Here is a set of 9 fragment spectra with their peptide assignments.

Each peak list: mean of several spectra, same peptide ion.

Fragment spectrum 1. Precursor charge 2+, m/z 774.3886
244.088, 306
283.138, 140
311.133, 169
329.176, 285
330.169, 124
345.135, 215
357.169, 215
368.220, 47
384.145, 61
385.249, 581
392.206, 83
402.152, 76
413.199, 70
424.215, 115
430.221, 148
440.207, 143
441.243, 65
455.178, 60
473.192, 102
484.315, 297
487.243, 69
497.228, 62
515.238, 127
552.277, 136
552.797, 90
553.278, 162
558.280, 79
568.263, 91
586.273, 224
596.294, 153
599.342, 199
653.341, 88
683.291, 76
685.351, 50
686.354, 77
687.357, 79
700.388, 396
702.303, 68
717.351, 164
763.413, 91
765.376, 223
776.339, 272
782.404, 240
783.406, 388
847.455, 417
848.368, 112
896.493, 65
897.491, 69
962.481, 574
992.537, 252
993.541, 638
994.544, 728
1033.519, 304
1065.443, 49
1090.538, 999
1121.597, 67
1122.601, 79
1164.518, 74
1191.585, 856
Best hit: GADITGADFTDVPLR
Certainty: secure
Not ruled out: none
Modified residues: none
Calculated mass: 1546.7627 Da
Ions assigned: 385.249 is y3 | 484.315 is y4 | 599.342 is y5 | 700.388 is y6 | 847.455 is y7 | 962.481 is y8 | 1033.519 is y9 | 1090.538 is y10 | 1191.585 is y11 | 596.294 is y11^2+ | 244.088 is b3 | 357.169 is b4 | 515.238 is b6 | 586.273 is b7 | 848.368 is b9 | 368.220 is y3-17 | 440.207 is b5-18 | 497.228 is b6-18 | 568.263 is b7-18 | 683.291 is b8-18 | 329.176 is a4 | 487.243 is a6 | 558.280 is a7 | 765.376 is p-18^2+ | 345.135 is internal TGAD | 413.199 is internal TDVP

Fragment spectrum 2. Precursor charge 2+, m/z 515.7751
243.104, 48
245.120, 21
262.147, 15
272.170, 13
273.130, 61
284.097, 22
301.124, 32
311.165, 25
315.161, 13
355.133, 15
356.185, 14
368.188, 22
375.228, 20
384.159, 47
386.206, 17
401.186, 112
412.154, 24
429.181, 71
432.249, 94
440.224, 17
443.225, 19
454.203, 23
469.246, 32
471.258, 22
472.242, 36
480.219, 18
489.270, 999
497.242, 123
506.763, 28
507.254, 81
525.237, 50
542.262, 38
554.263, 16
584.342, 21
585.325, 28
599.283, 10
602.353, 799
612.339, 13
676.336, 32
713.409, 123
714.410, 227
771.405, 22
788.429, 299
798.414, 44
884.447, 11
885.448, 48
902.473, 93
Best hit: GANWLGGLSR
Certainty: secure
Not ruled out: none
Modified residues: none
Calculated mass: 1029.5356 Da
Ions assigned: 262.147 is y2 | 375.228 is y3 | 432.249 is y4 | 489.270 is y5 | 602.353 is y6 | 788.429 is y7 | 902.473 is y8 | 243.104 is b3 | 429.181 is b4 | 542.262 is b5 | 599.283 is b6 | 245.120 is y2-17 | 471.258 is y5-18 | 472.242 is y5-17 | 584.342 is y6-18 | 585.325 is y6-17 | 771.405 is y7-17 | 386.206 is y7-17^2+ | 885.448 is y8-17 | 443.225 is y8-17^2+ | 412.154 is b4-17 | 525.237 is b5-17 | 401.186 is a4 | 506.763 is p-18^2+ | 507.254 is p-17^2+ | 273.130 is internal NW-28 | 301.124 is internal NW | 315.161 is internal GGLS

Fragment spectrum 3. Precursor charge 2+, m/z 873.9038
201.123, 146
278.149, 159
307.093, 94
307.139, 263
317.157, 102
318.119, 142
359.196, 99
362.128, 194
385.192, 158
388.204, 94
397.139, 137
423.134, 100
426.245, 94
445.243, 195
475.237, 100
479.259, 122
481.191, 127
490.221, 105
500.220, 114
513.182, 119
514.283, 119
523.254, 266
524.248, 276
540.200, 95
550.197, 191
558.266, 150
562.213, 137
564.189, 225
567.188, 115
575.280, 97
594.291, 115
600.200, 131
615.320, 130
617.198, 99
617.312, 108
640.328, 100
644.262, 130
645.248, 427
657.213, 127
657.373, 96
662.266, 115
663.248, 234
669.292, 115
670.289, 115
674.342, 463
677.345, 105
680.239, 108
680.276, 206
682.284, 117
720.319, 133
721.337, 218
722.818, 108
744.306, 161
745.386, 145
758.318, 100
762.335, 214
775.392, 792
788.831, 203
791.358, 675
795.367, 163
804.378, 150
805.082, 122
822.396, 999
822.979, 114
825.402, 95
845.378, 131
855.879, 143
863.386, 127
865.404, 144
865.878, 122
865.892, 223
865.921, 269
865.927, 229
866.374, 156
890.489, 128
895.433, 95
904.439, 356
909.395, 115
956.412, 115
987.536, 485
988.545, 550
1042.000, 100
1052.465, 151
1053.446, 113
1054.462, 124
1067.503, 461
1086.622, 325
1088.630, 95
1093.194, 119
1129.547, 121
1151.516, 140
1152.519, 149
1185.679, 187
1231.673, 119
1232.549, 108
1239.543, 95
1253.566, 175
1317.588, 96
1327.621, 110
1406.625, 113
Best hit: GIDGSSYYIADGIAGC[Carbamidomethyl]K
Certainty: secure
Not ruled out: none
Modified residues: carbamidomethylation on C16
Calculated mass: 1745.7931 Da
Ions assigned: 307.139 is y2 | 720.319 is y7 | 791.358 is y8 | 904.439 is y9 | 1067.503 is y10 | 1317.588 is y12 | 788.831 is y15^2+ | 845.378 is y16^2+ | 680.276 is b7 | 956.412 is b9 | 722.818 is y14-17^2+ | 662.266 is b7-18

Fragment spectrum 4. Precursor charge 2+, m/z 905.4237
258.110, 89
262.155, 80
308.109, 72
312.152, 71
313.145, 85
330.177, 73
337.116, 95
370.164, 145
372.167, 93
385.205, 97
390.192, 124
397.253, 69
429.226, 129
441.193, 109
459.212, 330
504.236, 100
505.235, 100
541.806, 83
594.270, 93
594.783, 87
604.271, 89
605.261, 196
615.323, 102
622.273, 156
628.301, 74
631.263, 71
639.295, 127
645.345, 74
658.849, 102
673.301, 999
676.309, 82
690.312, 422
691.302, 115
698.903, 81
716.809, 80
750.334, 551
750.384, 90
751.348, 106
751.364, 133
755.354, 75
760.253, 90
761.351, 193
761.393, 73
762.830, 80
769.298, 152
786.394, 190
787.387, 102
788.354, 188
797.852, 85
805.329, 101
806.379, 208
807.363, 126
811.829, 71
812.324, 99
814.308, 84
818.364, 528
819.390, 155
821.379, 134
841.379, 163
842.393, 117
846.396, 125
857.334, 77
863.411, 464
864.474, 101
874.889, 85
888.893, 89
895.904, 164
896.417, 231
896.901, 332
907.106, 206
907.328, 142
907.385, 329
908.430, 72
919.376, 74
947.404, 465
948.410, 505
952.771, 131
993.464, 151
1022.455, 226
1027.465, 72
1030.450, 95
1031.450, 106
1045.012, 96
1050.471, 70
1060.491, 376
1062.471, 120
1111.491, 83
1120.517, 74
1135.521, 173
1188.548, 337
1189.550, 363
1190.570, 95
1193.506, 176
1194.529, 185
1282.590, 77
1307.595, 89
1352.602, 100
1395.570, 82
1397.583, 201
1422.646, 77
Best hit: GAATSAYQIEGAWNEGGK
Certainty: secure
Not ruled out: none
Modified residues: none
Calculated mass: 1808.8329 Da
Ions assigned: 390.192 is y4 | 504.236 is y5 | 690.312 is y6 | 761.351 is y7 | 818.364 is y8 | 947.404 is y9 | 1060.491 is y10 | 1188.548 is y11 | 594.783 is y11^2+ | 676.309 is y12^2+ | 1422.646 is y13 | 755.354 is y14^2+ | 841.379 is y16^2+ | 459.212 is b6 | 622.273 is b7 | 750.334 is b8 | 863.411 is b9 | 1120.517 is b12 | 370.164 is b5-18 | 441.193 is b6-18 | 604.271 is b7-18 | 846.396 is b9-17 | 1031.450 is b11-18 | 896.417 is p-18^2+ | 896.901 is p-17^2+ | 258.110 is internal EGA | 372.167 is internal AWN | 751.348 is b8 isotope | 948.410 is y9 isotope | 1189.550 is y11 isotope | 1190.570 is y11 2nd isotope

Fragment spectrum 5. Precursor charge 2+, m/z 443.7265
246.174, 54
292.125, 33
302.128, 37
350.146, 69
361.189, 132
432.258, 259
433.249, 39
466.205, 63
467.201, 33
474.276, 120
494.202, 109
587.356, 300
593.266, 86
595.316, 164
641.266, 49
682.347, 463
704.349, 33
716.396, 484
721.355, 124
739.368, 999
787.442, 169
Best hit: FGSYWVK
Certainty: secure
Not ruled out: none
Modified residues: none
Calculated mass: 885.4385 Da
Ions assigned: 432.258 is y3 | 595.316 is y4 | 682.347 is y5 | 739.368 is y6 | 292.125 is b3 | 641.266 is b5 | 721.355 is y6-18 | 350.146 is internal YW | 494.202 is internal GSYW

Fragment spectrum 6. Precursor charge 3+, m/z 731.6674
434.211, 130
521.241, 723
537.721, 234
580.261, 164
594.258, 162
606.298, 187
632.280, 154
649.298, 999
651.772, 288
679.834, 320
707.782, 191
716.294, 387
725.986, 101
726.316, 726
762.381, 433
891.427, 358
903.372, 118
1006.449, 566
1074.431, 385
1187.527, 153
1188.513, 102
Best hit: FSSSHELDGNIDELQSMQR
Certainty: probable
Not ruled out: none
Modified residues: none
Calculated mass: 2191.9804 Da
Ions assigned: 434.211 is y3 | 521.241 is y4 | 649.298 is y5 | 762.381 is y6 | 891.427 is y7 | 1006.449 is y8 | 903.372 is b8 | 1074.431 is b10 | 537.721 is b10^2+ | 1187.527 is b11 | 594.258 is b11^2+ | 651.772 is b12^2+ | 716.294 is b13^2+ | 632.280 is y5-17 | 707.782 is b13-17^2+ | 725.986 is p-17^3+ | 1188.513 is b11 isotope

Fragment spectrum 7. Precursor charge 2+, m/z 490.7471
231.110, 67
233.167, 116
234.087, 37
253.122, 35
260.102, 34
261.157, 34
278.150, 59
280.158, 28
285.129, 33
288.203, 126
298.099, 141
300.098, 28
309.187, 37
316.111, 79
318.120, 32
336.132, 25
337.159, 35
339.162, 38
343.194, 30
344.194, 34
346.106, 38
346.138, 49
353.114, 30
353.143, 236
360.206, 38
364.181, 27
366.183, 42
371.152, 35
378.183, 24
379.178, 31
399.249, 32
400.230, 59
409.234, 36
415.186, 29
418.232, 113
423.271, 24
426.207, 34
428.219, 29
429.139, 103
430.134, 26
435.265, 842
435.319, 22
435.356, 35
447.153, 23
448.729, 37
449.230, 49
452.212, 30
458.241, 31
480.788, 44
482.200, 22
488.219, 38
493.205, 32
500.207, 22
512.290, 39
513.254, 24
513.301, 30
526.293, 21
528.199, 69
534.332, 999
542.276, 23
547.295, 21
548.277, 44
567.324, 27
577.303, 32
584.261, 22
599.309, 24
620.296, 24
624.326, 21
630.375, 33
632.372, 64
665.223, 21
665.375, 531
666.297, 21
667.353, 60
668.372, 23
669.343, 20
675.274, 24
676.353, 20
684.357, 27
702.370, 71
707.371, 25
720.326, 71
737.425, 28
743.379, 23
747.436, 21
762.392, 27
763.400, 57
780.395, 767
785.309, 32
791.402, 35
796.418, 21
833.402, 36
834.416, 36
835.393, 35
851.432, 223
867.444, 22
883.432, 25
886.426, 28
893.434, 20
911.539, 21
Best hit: EADMVFIR
Certainty: secure
Not ruled out: none
Modified residues: none
Calculated mass: 979.4797 Da
Ions assigned: 288.203 is y2 | 435.265 is y3 | 534.332 is y4 | 665.375 is y5 | 780.395 is y6 | 851.432 is y7 | 316.111 is b3 | 447.153 is b4 | 418.232 is y3-17 | 762.392 is y6-18 | 834.416 is y7-17 | 298.099 is b3-18 | 429.139 is b4-18 | 528.199 is b5-18 | 675.274 is b6-18 | 231.110 is internal MV | 261.157 is internal FI | 346.138 is internal DMV | 378.183 is internal MVF | 493.205 is internal DMVF

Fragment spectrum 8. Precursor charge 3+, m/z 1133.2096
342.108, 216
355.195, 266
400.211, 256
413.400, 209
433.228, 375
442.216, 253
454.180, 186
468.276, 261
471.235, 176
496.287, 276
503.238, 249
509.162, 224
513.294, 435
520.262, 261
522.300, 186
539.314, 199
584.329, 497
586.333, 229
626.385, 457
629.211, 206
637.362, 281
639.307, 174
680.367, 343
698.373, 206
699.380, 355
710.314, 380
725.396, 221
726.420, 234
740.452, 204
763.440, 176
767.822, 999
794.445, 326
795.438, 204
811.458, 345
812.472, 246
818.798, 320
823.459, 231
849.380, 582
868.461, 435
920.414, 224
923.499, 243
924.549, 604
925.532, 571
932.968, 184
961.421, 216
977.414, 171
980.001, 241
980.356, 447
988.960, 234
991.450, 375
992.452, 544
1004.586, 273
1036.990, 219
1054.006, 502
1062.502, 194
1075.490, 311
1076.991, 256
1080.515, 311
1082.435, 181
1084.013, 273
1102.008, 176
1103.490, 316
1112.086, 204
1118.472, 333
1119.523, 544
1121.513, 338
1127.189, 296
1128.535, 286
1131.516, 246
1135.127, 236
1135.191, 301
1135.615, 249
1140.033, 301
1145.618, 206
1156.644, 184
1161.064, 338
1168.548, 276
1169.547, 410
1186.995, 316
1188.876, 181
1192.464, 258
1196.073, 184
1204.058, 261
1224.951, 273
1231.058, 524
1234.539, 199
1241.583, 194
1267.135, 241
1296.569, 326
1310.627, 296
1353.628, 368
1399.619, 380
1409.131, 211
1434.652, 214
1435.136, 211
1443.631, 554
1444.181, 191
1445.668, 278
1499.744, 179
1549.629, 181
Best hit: GTQLLANILTHPAFQEEDQGDGAAAAEESANTK
Certainty: secure
Not ruled out: none
Modified residues: none
Calculated mass: 3396.6070 Da
Ions assigned: 433.228 is y4 | 520.262 is y5 | 849.380 is y8 | 920.414 is y9 | 991.450 is y10 | 1062.502 is y11 | 1119.523 is y12 | 1234.539 is y13 | 710.314 is y15^2+ | 767.822 is y16^2+ | 1118.472 is y22^2+ | 1186.995 is y23^2+ | 1080.515 is y31^3+ | 400.211 is b4 | 513.294 is b5 | 584.329 is b6 | 698.373 is b7 | 811.458 is b8 | 924.549 is b9 | 1054.006 is b19^2+ | 1140.033 is b21^2+ | 1168.548 is b22^2+ | 1204.058 is b23^2+ | 1310.627 is b26^2+ | 503.238 is y5-17 | 1434.652 is y28-17^2+ | 680.367 is b7-18 | 794.445 is b8-17 | 1145.618 is b11-17 | 1131.516 is b21-17^2+ | 1231.058 is b24-17^2+ | 1127.189 is p-18^3+ | 795.438 is b8-17 isotope | 812.472 is b8 isotope | 1435.136 is y28-17^2+ isotope

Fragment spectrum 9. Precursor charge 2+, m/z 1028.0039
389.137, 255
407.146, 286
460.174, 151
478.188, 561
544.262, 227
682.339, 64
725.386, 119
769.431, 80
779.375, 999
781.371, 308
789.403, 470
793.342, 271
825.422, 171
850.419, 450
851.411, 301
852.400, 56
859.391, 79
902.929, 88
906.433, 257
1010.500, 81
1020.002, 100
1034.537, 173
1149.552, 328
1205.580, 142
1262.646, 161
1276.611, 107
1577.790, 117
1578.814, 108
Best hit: ENYAPAFLDAIAPQFMTR
Certainty: probable
Not ruled out: none
Modified residues: none
Calculated mass: 2053.9931 Da
Ions assigned: 682.339 is y5 | 779.375 is y6 | 850.419 is y7 | 1034.537 is y9 | 1149.552 is y10 | 1262.646 is y11 | 1577.790 is y14 | 789.403 is y14^2+ | 407.146 is b3 | 478.188 is b4 | 793.342 is b7 | 906.433 is b8 | 1205.580 is b11 | 1276.611 is b12 | 389.137 is b3-18 | 460.174 is b4-18 | 851.411 is y7 isotope | 852.400 is y7 2nd isotope | 1578.814 is y14 isotope

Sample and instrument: Derived from Zea mays. Fragmentation was carried out by CID.